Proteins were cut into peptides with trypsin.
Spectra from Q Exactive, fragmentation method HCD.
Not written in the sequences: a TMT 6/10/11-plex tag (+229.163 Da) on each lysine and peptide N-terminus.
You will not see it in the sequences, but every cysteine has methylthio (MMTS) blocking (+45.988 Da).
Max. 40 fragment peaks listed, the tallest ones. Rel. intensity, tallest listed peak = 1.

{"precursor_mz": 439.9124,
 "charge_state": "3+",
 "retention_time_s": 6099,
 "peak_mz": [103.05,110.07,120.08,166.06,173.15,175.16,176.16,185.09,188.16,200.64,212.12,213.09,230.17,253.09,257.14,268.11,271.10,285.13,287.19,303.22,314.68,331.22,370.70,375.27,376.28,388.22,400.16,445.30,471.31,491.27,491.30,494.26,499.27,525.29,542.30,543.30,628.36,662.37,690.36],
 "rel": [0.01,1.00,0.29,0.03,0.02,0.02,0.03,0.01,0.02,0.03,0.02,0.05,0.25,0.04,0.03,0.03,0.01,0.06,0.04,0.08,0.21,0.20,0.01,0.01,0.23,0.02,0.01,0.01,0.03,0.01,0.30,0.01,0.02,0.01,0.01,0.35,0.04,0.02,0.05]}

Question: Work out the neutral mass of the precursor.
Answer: Using (m/z − 1.00728) × 3, the mass is 1316.715 Da.

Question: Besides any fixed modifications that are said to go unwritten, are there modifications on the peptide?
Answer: Modifications to report: none.

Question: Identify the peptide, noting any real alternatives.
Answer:
- TPDFHDK	confident

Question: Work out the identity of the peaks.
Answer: 110.07 Imm-H | 120.08 Imm-F | 185.09 internal PD-CO | 213.09 internal PD | 230.17 tag ion | 253.09 internal HD | 257.14 internal FH-CO | 285.13 internal FH | 303.22 a1 | 314.68 y3²⁺ | 331.22 b1 | 376.28 y1 | 388.22 y4²⁺ | 400.16 internal DFH | 491.30 y2 | 494.26 y6²⁺ | 525.29 b3-H2O | 543.30 b3 | 628.36 y3 | 662.37 a4 | 690.36 b4